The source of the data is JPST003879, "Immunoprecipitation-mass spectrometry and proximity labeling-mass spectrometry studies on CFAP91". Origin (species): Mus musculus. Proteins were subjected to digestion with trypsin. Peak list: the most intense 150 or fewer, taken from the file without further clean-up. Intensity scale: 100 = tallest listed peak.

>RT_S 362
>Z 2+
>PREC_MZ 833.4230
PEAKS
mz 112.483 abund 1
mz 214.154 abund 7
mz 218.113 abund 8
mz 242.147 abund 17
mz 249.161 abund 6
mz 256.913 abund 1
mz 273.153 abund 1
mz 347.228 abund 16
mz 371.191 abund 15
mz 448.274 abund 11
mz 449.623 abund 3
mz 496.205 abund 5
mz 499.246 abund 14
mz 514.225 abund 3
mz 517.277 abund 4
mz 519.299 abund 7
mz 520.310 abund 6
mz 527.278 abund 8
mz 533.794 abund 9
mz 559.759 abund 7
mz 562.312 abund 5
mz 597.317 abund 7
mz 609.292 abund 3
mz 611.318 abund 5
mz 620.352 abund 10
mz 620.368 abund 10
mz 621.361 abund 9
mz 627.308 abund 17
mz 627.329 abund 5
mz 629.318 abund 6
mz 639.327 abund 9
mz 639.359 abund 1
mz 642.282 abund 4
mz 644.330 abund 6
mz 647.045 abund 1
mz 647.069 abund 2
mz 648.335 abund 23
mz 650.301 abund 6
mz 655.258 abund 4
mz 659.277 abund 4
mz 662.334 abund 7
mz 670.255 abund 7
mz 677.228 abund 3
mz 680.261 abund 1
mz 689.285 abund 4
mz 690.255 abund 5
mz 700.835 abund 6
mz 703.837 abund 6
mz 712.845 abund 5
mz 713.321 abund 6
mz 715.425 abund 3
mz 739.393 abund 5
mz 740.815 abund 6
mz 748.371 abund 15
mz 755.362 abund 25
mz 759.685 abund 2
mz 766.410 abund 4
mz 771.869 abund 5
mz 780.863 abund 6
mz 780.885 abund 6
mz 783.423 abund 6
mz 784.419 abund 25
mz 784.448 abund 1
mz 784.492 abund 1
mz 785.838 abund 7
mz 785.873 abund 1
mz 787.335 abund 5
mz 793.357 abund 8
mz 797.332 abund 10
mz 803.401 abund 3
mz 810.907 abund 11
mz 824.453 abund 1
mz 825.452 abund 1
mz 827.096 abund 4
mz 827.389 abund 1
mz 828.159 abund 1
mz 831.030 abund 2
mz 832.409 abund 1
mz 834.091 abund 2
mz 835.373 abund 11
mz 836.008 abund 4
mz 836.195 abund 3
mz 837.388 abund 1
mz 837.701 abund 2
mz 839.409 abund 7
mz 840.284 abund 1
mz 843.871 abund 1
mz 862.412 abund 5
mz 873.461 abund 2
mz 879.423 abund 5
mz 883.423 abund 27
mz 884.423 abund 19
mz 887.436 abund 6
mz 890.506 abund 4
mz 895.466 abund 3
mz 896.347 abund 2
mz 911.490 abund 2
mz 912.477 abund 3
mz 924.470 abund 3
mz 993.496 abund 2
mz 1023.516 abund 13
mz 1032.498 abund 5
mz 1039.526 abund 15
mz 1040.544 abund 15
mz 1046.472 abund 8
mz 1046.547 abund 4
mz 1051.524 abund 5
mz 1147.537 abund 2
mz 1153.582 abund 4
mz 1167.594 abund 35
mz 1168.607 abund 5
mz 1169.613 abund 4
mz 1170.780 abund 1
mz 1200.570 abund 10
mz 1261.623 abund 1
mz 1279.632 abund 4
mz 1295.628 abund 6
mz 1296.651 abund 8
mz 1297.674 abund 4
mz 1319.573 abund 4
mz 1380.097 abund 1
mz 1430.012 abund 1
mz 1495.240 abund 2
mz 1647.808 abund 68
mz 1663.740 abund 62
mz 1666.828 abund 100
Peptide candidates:
1) [+57.0215]-LAEQQQQYTATVTK, very likely, 90%
Calculated mass: 1664.8370 Da
Error: -3.3 ppm
Intensity explained: 34%
Bonds covered: 11 of 13
Source protein: Centrosomal protein of 72 kDa (Cep72, Q9D3R3)
Position in protein: 487-500
Organism: Mus musculus
Measured neutral mass: 1664.831 Da
Residues whose order the peaks leave open: V12-K14
Ion assignments:
  1167.594 y10
  883.423 b7
  755.362 b6
  648.335 y11²⁺
  884.423 b7+i
  242.147 b2
  627.308 b5
  347.228 y3
  371.191 b3
  748.371 y13²⁺
  1039.526 y9
  499.246 b4
  448.274 y4
  620.368 y6
  1200.570 b10-H2O
  639.327 y11-H2O²⁺
  1046.472 b8
  214.154 a2
  783.423 y7
  703.837 y12-H2O²⁺
  1295.628 y11
  1168.607 y10+i
  712.845 y12²⁺
  766.410 y7-NH3
  1169.613 y10+2i
  609.292 b5-H2O
  514.225 int EQQQ
  1147.537 b9
  911.490 y8